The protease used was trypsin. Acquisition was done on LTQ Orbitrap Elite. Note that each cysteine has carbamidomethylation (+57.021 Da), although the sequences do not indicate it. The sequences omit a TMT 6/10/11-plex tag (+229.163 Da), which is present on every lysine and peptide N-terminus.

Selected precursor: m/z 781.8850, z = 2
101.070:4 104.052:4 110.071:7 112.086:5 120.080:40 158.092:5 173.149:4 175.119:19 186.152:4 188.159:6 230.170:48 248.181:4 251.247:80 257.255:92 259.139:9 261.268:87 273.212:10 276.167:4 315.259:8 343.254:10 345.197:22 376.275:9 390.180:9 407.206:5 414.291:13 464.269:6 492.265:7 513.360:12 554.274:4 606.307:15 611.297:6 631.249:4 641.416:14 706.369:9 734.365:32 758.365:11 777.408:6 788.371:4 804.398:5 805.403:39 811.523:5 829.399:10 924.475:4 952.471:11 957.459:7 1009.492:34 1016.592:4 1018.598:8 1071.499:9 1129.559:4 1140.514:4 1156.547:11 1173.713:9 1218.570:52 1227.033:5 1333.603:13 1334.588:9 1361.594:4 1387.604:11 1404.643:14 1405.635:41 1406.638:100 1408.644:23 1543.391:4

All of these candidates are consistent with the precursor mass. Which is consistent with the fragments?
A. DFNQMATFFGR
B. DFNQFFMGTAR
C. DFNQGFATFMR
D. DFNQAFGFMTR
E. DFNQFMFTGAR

DFNQAFGFMTR, labeled D. Matched b and y ions stand at 9 for A, 9 for B, 11 for C, 17 for D and 9 for E.

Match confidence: firm
Fragment ions: {"101.070": "imm(Q)", "104.052": "imm(M)", "112.086": "imm(R-17)", "120.080": "imm(F)", "158.092": "y1-17", "175.119": "y1", "230.170": "cleaved tag", "259.139": "y2-17", "276.167": "y2", "345.197": "b1", "390.180": "y3-17", "407.206": "y3", "464.269": "a2", "492.265": "b2", "554.274": "y4", "606.307": "b3", "611.297": "y5", "706.369": "a4", "734.365": "b4", "758.365": "y6", "777.408": "a5", "788.371": "b5-17", "805.403": "b5", "829.399": "y7", "924.475": "a6", "952.471": "b6", "957.459": "y8", "1009.492": "b7", "1071.499": "y9", "1218.570": "y10"}